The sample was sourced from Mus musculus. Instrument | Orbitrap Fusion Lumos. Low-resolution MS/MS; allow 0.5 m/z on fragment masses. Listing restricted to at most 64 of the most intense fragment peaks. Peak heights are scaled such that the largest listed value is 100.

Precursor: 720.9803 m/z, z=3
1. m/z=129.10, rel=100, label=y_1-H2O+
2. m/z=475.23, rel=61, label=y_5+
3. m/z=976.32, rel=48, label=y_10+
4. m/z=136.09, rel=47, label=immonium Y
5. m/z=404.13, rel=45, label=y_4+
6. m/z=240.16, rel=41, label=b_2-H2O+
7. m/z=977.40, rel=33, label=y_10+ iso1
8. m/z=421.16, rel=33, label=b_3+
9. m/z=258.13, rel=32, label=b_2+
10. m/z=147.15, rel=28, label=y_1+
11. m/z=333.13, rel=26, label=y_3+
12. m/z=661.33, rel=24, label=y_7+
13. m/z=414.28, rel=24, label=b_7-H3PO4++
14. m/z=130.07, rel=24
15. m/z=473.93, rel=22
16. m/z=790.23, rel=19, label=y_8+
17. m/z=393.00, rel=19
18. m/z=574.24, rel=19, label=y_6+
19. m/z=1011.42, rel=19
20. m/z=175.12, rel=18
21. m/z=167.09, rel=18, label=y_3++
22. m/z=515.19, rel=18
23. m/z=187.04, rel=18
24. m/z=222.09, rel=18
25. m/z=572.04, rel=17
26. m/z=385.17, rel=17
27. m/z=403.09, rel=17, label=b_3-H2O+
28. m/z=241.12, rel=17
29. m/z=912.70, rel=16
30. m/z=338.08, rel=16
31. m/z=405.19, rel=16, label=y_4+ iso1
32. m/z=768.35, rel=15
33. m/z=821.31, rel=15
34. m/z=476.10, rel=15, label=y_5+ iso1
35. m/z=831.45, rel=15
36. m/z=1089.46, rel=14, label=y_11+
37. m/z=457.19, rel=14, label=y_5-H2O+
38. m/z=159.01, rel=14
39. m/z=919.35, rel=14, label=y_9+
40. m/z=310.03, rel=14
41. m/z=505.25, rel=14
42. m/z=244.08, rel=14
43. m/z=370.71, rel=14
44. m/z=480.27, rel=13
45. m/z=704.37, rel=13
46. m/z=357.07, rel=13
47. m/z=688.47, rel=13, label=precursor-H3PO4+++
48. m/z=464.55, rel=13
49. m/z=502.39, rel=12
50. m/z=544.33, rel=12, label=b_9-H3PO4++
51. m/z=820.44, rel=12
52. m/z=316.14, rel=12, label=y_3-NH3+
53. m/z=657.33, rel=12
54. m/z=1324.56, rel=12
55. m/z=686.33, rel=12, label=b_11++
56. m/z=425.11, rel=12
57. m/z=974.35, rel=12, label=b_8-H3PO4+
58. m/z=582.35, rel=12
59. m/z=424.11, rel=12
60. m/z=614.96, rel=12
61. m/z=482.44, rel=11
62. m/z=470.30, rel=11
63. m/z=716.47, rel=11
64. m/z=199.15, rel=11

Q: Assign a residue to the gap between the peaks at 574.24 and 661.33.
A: Here the gap is 87.09, a match for serine (S) with its residue mass of 87.03.

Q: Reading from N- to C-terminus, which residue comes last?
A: The residue is lysine (K).

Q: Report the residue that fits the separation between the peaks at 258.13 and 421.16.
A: The peaks are 163.03 apart, matching tyrosine (Y) with residue mass 163.06.

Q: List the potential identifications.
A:
* EKYPCHS[Phospho]FIGEESVAAGEK, confident

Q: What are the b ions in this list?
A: b2, b3 and b11.